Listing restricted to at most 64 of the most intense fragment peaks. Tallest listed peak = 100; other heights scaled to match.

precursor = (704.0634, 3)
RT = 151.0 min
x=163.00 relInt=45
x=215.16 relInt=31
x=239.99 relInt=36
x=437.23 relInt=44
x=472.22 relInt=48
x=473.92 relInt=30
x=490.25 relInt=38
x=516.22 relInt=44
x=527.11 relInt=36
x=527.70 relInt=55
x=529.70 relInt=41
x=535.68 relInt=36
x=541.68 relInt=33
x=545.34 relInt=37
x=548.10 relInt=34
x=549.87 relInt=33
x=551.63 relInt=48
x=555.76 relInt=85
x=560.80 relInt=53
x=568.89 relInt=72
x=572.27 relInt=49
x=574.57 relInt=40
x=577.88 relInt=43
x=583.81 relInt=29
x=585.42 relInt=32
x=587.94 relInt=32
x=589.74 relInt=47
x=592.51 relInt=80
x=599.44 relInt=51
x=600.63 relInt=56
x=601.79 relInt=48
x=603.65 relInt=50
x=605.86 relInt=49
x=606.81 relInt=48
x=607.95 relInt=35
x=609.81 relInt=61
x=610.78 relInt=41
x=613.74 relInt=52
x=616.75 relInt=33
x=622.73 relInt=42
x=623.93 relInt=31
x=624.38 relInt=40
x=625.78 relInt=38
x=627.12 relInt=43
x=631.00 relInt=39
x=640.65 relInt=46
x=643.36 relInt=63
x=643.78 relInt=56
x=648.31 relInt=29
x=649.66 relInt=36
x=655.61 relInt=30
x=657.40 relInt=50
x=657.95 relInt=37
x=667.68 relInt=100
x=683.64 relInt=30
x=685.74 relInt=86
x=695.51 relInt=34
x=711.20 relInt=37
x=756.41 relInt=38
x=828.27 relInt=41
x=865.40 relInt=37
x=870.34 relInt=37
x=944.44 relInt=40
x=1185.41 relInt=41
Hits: {"TLTAQPELDQSVALAAQLIK": 0.90}
Error: +0.1 ppm
Intensity explained: 10%
Bonds covered: 5 of 19
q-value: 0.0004
Protein: Insulinase family protein (H16_A0365, Q0KEQ5)
Neutral mass: 2109.168 Da
What each peak is: {"b2": 215.16, "y5": 572.27, "b11-H2O^2": 583.81, "y6": 643.36, "y13^2": 685.74, "y7": 756.41}

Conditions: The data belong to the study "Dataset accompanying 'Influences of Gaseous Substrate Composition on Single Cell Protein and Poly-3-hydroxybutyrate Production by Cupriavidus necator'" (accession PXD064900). In terms of species, the sample is from Cupriavidus necator H16. Conditions of this sample: strain: H16 (ATCC 17699); material: cell pellet; medium: defined minimal medium DSM 55 modified. Digestion of the proteins employed trypsin. Spectra from Orbitrap Fusion Lumos. Expect fragment mass errors of up to 0.5 m/z.